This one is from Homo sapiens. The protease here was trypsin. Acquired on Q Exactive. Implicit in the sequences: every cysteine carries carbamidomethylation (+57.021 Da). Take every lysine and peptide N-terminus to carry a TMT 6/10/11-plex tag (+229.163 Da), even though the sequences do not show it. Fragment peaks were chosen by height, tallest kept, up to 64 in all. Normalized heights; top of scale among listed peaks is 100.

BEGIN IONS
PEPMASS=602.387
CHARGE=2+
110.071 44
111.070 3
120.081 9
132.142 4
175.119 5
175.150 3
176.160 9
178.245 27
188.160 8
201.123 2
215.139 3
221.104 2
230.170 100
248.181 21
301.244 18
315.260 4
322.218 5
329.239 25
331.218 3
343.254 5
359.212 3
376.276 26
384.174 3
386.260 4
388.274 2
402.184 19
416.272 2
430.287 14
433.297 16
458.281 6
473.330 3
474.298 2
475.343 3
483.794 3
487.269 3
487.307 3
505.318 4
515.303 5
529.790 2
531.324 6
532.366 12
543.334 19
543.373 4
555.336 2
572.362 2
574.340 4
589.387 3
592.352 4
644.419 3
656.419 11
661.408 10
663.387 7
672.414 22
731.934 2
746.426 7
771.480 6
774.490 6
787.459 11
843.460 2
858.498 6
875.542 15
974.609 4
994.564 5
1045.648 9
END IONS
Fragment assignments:
intact tag	230.170
a1	301.244
b1	329.239
y1	376.276
y2-NH3	416.272
b2	430.287
y2	433.297
y3	532.366
b3	543.373
a4	644.419
y4	661.408
b4	672.414
b5	771.480
y5	774.490
y6	875.542
Likeliest peptide: VTLEVGK
Estimated probability: 99%
PTMs: only the fixed ones
Theoretical neutral mass: 1202.7640 Da
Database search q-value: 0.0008